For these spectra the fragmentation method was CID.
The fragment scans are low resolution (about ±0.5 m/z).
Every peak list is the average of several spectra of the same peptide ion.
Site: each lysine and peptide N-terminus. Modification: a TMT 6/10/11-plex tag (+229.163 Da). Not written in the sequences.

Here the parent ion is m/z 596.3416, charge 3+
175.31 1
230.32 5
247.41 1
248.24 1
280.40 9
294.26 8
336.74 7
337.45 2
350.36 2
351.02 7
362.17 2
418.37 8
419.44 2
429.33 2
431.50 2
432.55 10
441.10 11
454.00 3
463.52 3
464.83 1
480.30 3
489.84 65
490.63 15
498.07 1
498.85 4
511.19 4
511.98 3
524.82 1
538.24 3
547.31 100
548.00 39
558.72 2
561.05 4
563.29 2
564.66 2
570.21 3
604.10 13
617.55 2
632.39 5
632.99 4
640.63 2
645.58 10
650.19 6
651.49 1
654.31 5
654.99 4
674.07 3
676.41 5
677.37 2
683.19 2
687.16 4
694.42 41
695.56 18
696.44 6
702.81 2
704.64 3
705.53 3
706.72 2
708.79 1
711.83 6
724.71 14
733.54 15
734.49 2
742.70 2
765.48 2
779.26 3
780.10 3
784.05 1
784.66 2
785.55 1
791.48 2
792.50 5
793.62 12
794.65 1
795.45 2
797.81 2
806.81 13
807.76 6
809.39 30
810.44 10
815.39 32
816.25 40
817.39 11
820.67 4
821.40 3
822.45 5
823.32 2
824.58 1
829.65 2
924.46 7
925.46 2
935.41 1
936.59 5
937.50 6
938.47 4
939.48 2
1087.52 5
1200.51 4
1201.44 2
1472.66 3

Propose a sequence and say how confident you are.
{"KLYDDLTTGFR": "99%"}

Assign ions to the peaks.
{"480.30": "y4", "694.42": "y6", "809.39": "y7", "924.46": "y8", "1087.52": "y9", "1200.51": "y10", "294.26": "b1++", "351.02": "b2++", "432.55": "b3++", "489.84": "b4++", "547.31": "b5++", "604.10": "b6++", "654.31": "b7++", "733.54": "b9++", "806.81": "b10++", "563.29": "y5-H2O", "676.41": "y6-H2O", "645.58": "b7-H2O++", "724.71": "b9-H2O++", "677.37": "y6-H2O isotope", "695.56": "y6 isotope", "810.44": "y7 isotope", "925.46": "y8 isotope", "1201.44": "y10 isotope"}

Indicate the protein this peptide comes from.
V-type proton ATPase catalytic subunit A (P49087), residues 544 to 554.

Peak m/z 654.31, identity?
The peak at m/z 654.31 is the ion b7++, which here means the first 7 residues (KLYDDLT), charge 2+.